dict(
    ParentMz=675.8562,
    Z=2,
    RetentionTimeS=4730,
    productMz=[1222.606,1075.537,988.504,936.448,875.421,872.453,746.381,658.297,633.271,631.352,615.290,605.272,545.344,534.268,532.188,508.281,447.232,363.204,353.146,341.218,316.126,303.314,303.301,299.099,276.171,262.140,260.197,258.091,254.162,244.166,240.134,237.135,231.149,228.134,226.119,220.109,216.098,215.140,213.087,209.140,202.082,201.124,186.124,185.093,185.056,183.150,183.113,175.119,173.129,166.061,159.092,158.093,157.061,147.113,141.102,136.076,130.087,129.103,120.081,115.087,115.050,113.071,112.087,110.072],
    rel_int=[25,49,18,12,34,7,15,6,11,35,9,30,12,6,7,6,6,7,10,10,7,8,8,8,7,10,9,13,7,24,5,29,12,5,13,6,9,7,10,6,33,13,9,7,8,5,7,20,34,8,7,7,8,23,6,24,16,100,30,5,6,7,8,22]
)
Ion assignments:
175.12  y1
447.23  y4
631.35  y6
746.38  y7
875.42  y8
988.50  y9
1075.54  y10
1222.61  y11
276.17  b2
363.20  b3
158.09  y1-17
112.09  R-17 immonium
120.08  F immonium
Proposed peptide: KFSIEDALQSGR
Est. probability: 99%
Mods: none
Precursor error: +2.9 ppm
Cleavages seen: 8 of 11

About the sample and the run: The sample derives from Mus musculus. The proteins had been digested by trypsin. The spectra come from Q Exactive HF, and fragmentation was by HCD.